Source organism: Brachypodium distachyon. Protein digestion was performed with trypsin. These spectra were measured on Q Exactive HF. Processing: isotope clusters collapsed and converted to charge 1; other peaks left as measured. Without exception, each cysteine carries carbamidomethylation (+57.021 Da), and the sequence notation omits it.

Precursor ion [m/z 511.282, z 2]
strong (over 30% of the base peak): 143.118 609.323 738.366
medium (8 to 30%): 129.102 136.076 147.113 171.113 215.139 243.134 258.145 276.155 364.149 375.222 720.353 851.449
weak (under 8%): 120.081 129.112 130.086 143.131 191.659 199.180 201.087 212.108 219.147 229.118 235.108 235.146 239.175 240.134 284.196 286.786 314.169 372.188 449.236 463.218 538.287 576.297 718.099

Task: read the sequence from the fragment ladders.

A neutral mass of 1020.549 Da follows from the precursor at m/z 511.282 with charge 2+.

The y series is read from the C-terminus and starts from water plus a proton (19.018):
y1 147.113: +128.095 = K
y2 276.155: +129.042 = E
y3 375.222: +99.067 = V
y4 538.287: +163.065 = Y
y5 609.323: +71.036 = A
y6 738.366: +129.043 = E
y7 851.449: +113.083 = L/I
MH+ exceeds the last y ion by 170.11, corresponding to tentatively A + V, or G + L/I, order unknown

b ladder as read from the N-terminus, with a proton (1.007) as the base:
b2 171.113: +170.106 = tentatively A + V, or G + L/I, order unknown
b3 284.196: +113.083 = L/I

Result: [170.106 Da]LEAYVEK, incomplete where a mass is shown. Each L may be isoleucine.

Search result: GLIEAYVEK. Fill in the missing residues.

170.106 = GL (calculated 170.106)
The peptide's calculated mass is 1020.549 Da.

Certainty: very high
Annotated peaks:
ion	m/z
y1-H2O	129.10
y1-NH3	130.09
imm. Y	136.08
a2	143.12
y1	147.11
b2	171.11
int(EA)	201.09
int(IE-CO)	215.14
int(VE)	229.12
int(AY)	235.11
int(IE)	243.13
y2-H2O	258.15
y2	276.16
b3	284.20
int(IEA)	314.17
int(EAY)	364.15
y3	375.22
int(EAYV)	463.22
y4	538.29
y5	609.32
y6-H2O	720.35
y6	738.37
y7	851.45